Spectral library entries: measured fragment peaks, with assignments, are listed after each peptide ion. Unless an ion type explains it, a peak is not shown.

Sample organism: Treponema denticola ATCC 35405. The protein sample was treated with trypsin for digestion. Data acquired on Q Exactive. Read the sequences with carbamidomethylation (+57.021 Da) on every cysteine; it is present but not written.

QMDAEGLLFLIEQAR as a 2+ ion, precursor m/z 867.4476
<peaks>
120.081;14.6 = immonium F
158.092;9.3 = y1-NH3
159.076;8.2 = int DA-CO
175.119;37.2 = y1
187.071;14.9 = int DA
201.087;15.0 = int AE
229.130;7.5 = y2-NH3
232.111;21.9 = a2
233.164;7.7 = int LF-CO
240.097;6.9 = int EQ-H2O
242.096;18.4 = b2-H2O
243.080;32.2 = b2-NH3
243.133;7.5 = int IE
246.155;11.8 = y2
247.074;6.2 = int MD
258.108;24.6 = int EQ
260.106;13.0 = b2
261.159;17.5 = int LF
284.197;7.3 = int GLL
316.113;12.7 = int DAE
318.112;5.9 = int MDA
357.122;40.1 = b3-H2O
357.186;9.0 = y3-NH3
358.106;65.4 = b3-NH3
371.193;8.3 = int IEQ
373.135;13.5 = int DAEG
375.133;14.4 = b3
428.160;20.3 = b4-H2O
429.143;32.1 = b4-NH3
431.266;6.1 = int GLLF
503.255;36.8 = y4
557.202;12.1 = b5-H2O
558.187;8.7 = b5-NH3
599.313;6.5 = y5-NH3
614.221;13.8 = b6-H2O
615.208;24.8 = b6-NH3
616.341;36.2 = y5
727.304;7.6 = b7-H2O
728.286;6.9 = b7-NH3
729.425;44.1 = y6
840.386;5.7 = b8-H2O
858.443;13.4 = precursor-H2O^2+
876.492;89.1 = y7
989.577;90.1 = y8
1102.661;22.0 = y9
1159.682;100.0 = y10
1270.719;7.0 = y11-H2O
1288.724;37.4 = y11
1359.760;30.2 = y12
1474.788;47.1 = y13
</peaks>
Estimated confidence: 0.99

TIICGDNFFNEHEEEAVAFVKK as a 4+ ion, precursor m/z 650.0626
<peaks>
120.081;50.7 = immonium F
129.102;41.8 = y1-H2O
130.086;4.6 = y1-NH3
133.043;8.5 = immonium C(cam)
143.118;5.5 = int AV-CO
147.113;8.7 = y1
171.113;1.8 = int AV
187.144;100.0 = a2
190.064;2.3 = int CG-CO
191.118;2.5 = int AF-CO
215.139;29.8 = b2
218.059;4.8 = int CG
219.113;5.1 = int AF
228.171;7.5 = int VK
230.078;2.0 = int DN
234.124;2.4 = int NF-CO
246.127;3.2 = int IC-CO
249.098;1.9 = int EH-H2O
257.197;5.0 = y2-H2O
262.118;3.0 = int NF
267.108;3.9 = int EH
274.122;7.2 = int IC
275.208;17.1 = y2
287.099;2.3 = int GDN
318.181;3.7 = int VAF
328.223;2.8 = b3
333.086;9.3 = int CGD
374.276;7.2 = y3
446.170;1.9 = int ICGD
447.127;3.9 = int CGDN
510.193;1.9 = int NEHE
521.345;7.7 = y4
525.193;2.2 = int EHEE
592.382;12.0 = y5
643.842;2.5 = y11^2+
691.448;3.5 = y6
762.492;3.1 = y7
765.384;2.6 = y13^2+
838.919;3.6 = y14^2+
891.527;2.2 = y8
912.448;2.0 = y15^2+
1020.576;2.7 = y9
1149.616;4.3 = y10
</peaks>
Estimated confidence: 0.99

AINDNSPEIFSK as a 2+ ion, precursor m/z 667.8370
<peaks>
120.081;32.4 = immonium F
129.102;100.0 = y1-H2O
130.086;16.4 = y1-NH3
147.113;25.1 = y1
157.134;83.2 = a2
185.128;19.5 = b2
234.145;19.5 = y2
314.134;6.1 = int SPE
340.187;14.9 = int PEI
381.213;27.1 = y3
431.152;5.3 = int NDNS
494.299;11.7 = y4
720.392;22.2 = y6
807.431;8.1 = y7
921.464;5.6 = y8
1150.537;7.2 = y10
</peaks>
Estimated confidence: 0.90

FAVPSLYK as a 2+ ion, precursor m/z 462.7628
<peaks>
120.081;100.0 = immonium F
129.102;25.8 = y1-H2O
130.086;7.8 = y1-NH3
136.076;16.8 = immonium Y
143.118;3.8 = int AV-CO
147.113;12.1 = y1
157.097;2.8 = int PS-CO
167.082;9.2 = int PS-H2O
169.134;4.9 = int VP-CO
171.113;3.4 = int AV
173.129;6.7 = int SL-CO
185.092;10.4 = int PS
191.118;29.5 = a2
197.128;4.0 = int VP
201.123;6.4 = int SL
219.113;29.6 = b2
280.165;13.2 = int PSL-H2O
292.167;2.3 = y2-H2O
298.177;13.2 = int PSL
304.177;2.7 = y5^2+
310.176;14.5 = y2
423.259;4.8 = y3
510.293;5.4 = y4
607.345;17.3 = y5
706.414;3.1 = y6
</peaks>
Estimated confidence: 0.99

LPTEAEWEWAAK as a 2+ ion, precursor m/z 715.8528
<peaks>
129.102;100.0 = y1-H2O
130.086;52.2 = y1-NH3
147.113;71.2 = y1
159.092;66.5 = immonium W
183.149;70.6 = a2
201.123;12.6 = y2-NH3
211.144;43.6 = b2
218.150;46.8 = y2
289.187;38.5 = y3
310.140;28.2 = int PTE-H2O
328.151;23.2 = int PTE
399.189;19.2 = int PTEA
445.171;12.2 = int EWE
475.266;69.0 = y4
502.208;12.7 = int WEW
516.207;18.7 = int EAEW
528.228;19.7 = int PTEAE
604.311;29.2 = y5
790.386;35.5 = y6
919.429;21.8 = y7
990.469;30.9 = y8
1119.510;26.5 = y9
1220.558;34.3 = y10
</peaks>
Estimated confidence: 0.99

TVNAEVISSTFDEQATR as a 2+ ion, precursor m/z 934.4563
<peaks>
158.092;28.1 = y1-NH3
171.076;19.0 = int ST-H2O
173.128;100.0 = a2
175.119;58.2 = y1
186.087;71.1 = int NA
189.087;11.1 = int ST
201.087;13.0 = int AE
201.123;66.6 = b2
315.130;60.0 = int NAE
315.166;47.3 = b3
347.203;13.1 = y3
368.193;11.4 = b4-H2O
369.174;12.0 = b4-NH3
386.204;32.5 = b4
414.198;27.8 = int VNAE
475.263;25.9 = y4
497.236;30.2 = b5-H2O
515.247;21.3 = b5
596.304;13.2 = b6-H2O
604.305;63.8 = y5
719.331;11.3 = y6
866.397;15.4 = y7
967.444;18.9 = y8
1054.480;31.8 = y9
1141.512;81.3 = y10
1254.596;64.7 = y11
1353.664;33.3 = y12
1482.705;14.2 = y13
</peaks>
Estimated confidence: 0.99